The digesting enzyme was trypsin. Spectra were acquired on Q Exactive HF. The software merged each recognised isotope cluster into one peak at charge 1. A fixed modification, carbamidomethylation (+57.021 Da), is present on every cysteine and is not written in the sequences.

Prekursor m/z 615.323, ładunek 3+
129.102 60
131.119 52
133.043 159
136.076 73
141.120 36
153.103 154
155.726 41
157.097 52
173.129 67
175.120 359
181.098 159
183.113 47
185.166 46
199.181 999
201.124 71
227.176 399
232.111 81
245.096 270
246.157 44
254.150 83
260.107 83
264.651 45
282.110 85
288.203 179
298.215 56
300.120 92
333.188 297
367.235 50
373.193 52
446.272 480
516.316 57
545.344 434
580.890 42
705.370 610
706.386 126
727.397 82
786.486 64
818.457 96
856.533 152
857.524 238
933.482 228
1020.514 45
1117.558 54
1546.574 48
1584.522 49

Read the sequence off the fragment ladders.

The precursor ion at m/z 615.323 carries charge 3+, so its neutral mass is 1842.947 Da.

y series, C-terminal residue first, counted from water plus a proton (19.018):
y1 175.120: +156.102 = R
y2 246.157: +71.037 = A
y3 333.188: +87.031 = S
y4 446.272: +113.084 = L/I
y5 545.344: +99.072 = V
y6 705.370: +160.026 = C(+57.02)
y7 818.457: +113.087 = L/I
y8 933.482: +115.025 = D
y9 1020.514: +87.032 = S
y10 1117.558: +97.044 = P
Subtracting the last y ion from MH+: 726.40 = an unassigned stretch

b ions, from the N-terminus, starting at a proton (1.007):
b2 227.176: +226.169 = maybe L/I + L/I
b3 298.215: +71.039 = A
b 727.397: +429.182 = an unassigned stretch

So far the sequence reads (226.169 Da)A(429.182 Da)PSDLCVLSAR, with masses in place of the unread parts. Read L as L or I.

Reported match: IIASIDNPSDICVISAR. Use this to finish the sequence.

II accounts for the 226.169 gap (calc. 226.168).
SIDN accounts for the 429.182 gap (calc. 429.186).
Its calculated mass is 1842.951 Da, and the precursor gives 1842.947.

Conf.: 99%
Interpreted peaks: imm(C(cam)) (133.043), internal SI-CO (173.129), y1 (175.120), internal SI-H2O (183.113), a2 (199.181), internal SI (201.124), b2 (227.176), internal CV-CO (232.111), y2 (246.157), internal CV (260.107), internal PSD-H2O (282.110), b3 (298.215), internal PSD (300.120), y3 (333.188), b4-H2O (367.235), internal ICV (373.193), y4 (446.272), y5 (545.344), y6 (705.370), b7 (727.397), y7 (818.457), y8 (933.482), y9 (1020.514), y10 (1117.558)